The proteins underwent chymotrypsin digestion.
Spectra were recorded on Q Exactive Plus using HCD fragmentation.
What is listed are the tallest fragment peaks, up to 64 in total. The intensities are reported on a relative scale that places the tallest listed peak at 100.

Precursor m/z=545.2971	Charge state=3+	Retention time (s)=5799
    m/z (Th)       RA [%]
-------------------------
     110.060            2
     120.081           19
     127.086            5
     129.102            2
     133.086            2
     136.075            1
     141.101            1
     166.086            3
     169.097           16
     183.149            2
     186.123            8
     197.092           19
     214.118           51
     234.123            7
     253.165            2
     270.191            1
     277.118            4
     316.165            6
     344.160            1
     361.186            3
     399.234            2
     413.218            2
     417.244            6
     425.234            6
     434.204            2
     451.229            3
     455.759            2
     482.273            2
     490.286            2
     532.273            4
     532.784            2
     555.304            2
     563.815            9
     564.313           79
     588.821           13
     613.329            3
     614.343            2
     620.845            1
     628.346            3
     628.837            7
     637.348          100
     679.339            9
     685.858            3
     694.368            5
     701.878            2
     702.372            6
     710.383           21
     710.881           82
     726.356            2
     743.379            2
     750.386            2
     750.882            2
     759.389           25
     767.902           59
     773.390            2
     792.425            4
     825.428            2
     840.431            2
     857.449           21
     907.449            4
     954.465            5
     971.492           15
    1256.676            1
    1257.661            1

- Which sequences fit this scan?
  1. VNFPLRDLDLREF 99%

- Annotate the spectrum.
  120.081 (imm. F); 166.086 (y1); 186.123 (a2); 197.092 (b2-NH3); 214.118 (b2); 270.191 (internal LR); 277.118 (y2-H2O); 344.160 (b3-NH3); 361.186 (b3); 399.234 (internal LRE); 413.218 (b7-NH3^2); 425.234 (y10^3); 434.204 (y3-NH3); 451.229 (y3); 482.273 (internal PLRD); 564.313 (y4); 588.821 (y9^2); 628.346 (y10-H2O^2); 628.837 (y10-NH3^2); 637.348 (y10^2); 679.339 (y5); 701.878 (y11-H2O^2); 702.372 (y11-NH3^2); 710.383 (internal PLRDLD); 710.881 (y11^2); 759.389 (y12-NH3^2); 767.902 (y12^2); 792.425 (y6); 825.428 (b7-NH3); 907.449 (y7)